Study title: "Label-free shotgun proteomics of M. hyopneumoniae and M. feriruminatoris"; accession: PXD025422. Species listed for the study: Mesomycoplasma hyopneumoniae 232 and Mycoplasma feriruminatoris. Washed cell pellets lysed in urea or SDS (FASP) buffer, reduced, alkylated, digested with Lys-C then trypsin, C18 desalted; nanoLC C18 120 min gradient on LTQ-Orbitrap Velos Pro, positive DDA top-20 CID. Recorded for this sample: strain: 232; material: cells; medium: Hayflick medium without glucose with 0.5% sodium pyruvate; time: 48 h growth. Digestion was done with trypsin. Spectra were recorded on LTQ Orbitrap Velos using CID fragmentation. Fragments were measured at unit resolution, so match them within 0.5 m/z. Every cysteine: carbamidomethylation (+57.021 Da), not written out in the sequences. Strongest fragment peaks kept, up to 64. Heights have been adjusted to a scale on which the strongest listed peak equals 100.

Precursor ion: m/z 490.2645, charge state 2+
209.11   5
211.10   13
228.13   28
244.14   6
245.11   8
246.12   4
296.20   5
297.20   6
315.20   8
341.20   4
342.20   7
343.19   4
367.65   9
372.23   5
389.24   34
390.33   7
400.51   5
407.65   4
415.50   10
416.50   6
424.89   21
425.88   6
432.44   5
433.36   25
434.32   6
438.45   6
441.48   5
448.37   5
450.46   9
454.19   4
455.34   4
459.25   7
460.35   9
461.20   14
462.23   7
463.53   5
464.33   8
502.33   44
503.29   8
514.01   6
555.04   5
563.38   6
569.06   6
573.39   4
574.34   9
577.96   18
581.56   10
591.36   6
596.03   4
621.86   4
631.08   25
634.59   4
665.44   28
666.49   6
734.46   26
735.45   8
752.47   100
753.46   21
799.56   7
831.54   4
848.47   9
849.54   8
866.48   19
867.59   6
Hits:
  INSYINQK	0.99
Modifications: none
Chemical formula: C43H70N12O14
Calculated mass: 978.5134 Da
Share of listed intensity explained: 59%
Protein match: Alanine--tRNA ligase (alaS, Q601M2)
Residues: 612-619
Order taken from the database: N6-K8
Explained peaks: 752.47 -> y6, 502.33 -> y4, 389.24 -> y3, 228.13 -> b2, 665.44 -> y5, 734.46 -> y6-18, 424.89 -> y7-18(2+), 753.46 -> y6 13C, 866.48 -> y7, 461.20 -> b4-17, 211.10 -> b2-17, 848.47 -> y7-18, 574.34 -> b5-17, 315.20 -> b3, 503.29 -> y4 13C, 390.33 -> y3 13C, 297.20 -> b3-18, 563.38 -> a5, 591.36 -> b5, 666.49 -> y5 13C, 867.59 -> y7 13C, 372.23 -> y3-17, 573.39 -> b5-18